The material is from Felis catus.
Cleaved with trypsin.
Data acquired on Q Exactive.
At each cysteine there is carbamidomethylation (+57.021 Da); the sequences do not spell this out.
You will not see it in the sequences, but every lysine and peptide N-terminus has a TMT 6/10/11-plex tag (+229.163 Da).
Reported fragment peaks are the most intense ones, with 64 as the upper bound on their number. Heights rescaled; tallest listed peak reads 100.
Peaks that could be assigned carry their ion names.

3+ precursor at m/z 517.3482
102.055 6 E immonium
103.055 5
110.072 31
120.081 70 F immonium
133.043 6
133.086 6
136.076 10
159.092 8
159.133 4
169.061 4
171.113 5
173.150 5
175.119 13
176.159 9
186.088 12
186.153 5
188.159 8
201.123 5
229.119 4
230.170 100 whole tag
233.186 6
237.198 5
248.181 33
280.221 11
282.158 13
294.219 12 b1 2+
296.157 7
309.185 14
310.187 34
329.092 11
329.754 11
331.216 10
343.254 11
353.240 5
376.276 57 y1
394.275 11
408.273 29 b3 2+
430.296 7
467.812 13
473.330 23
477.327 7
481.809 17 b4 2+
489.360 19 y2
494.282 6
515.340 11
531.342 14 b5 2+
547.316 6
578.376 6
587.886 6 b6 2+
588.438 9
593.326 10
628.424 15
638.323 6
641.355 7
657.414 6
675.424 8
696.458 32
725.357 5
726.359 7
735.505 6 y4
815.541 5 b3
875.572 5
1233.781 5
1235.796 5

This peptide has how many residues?
Peptide length = 7 residues.

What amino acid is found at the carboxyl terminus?
K = lysine.

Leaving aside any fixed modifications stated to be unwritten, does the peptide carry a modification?
Negative.

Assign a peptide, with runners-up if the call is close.
* KVEFVLK (prob. 0.95)

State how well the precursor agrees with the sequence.
A theoretical m/z of 517.3477 puts the error at +1.0 ppm.

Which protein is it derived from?
Attractin (ATRN, A0ABI7Y719), residues 820 to 826.